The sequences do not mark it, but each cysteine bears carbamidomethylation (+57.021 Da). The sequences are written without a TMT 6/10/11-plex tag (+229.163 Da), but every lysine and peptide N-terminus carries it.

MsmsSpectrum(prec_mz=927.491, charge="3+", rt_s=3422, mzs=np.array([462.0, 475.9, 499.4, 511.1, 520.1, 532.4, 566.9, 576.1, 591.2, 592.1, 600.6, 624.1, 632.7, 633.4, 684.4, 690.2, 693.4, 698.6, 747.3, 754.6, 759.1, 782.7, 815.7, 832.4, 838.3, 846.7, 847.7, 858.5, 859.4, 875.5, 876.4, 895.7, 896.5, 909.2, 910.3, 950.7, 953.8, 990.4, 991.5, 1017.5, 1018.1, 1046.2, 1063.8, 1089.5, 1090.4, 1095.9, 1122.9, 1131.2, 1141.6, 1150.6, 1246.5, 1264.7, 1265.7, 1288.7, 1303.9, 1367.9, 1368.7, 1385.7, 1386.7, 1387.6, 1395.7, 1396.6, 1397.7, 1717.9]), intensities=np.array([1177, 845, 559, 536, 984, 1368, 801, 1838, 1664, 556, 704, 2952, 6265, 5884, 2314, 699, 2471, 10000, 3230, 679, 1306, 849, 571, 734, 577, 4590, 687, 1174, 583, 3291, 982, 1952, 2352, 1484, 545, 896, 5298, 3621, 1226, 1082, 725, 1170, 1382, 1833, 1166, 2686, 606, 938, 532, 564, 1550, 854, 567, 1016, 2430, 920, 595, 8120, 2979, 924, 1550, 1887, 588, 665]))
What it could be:
#1 RLPASPVISNMPAQVDQGVATEDR | 99%
Mods: only the fixed ones
Monoisotopic mass: 2779.4490 Da
Cleavages seen: 18 of 23
Protein match: SH3 domain-binding protein 1 (Sh3bp1, P55194)
Position in protein: 628-651
Taxon: Mus musculus
Observed mass: 2779.451 Da
Interpreted peaks:
| m/z | ion |
|---|---|
| 475.9 | b7^2+ |
| 499.4 | b2 |
| 520.1 | y4 |
| 532.4 | b8^2+ |
| 576.1 | b9^2+ |
| 591.2 | y5 |
| 592.1 | y5 iso1 |
| 632.7 | b10^2+ |
| 684.4 | y13-H2O^2+ |
| 690.2 | y6 |
| 693.4 | y13^2+ |
| 698.6 | b11^2+ |
| 747.3 | y7 |
| 754.6 | b5 |
| 759.1 | y14^2+ |
| 782.7 | b13^2+ |
| 846.7 | b14^2+ |
| 858.5 | y8-NH3 |
| 875.5 | y8 |
| 876.4 | y8 iso1 |
| 896.5 | b15^2+ |
| 950.7 | b7 |
| 953.8 | b16^2+ |
| 990.4 | y9 |
| 991.5 | y9 iso1 |
| 1017.5 | b17^2+ |
| 1046.2 | b18^2+ |
| 1063.8 | b8 |
| 1089.5 | y10 |
| 1090.4 | y10 iso1 |
| 1095.9 | b19^2+ |
| 1131.2 | b20^2+ |
| 1141.6 | y22^2+ |
| 1150.6 | b9 |
| 1246.5 | b22^2+ |
| 1264.7 | b10 |
| 1265.7 | b10 iso1 |
| 1288.7 | y12 |
| 1303.9 | b23^2+ |
| 1385.7 | y13 |
| 1386.7 | y13 iso1 |
| 1395.7 | b11 |
| 1717.9 | y16 |

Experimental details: Species listed for the study: Homo sapiens and Mus musculus. The protease here was trypsin. Frag. method: CID. Low-resolution MS/MS; allow 0.5 m/z on fragment masses.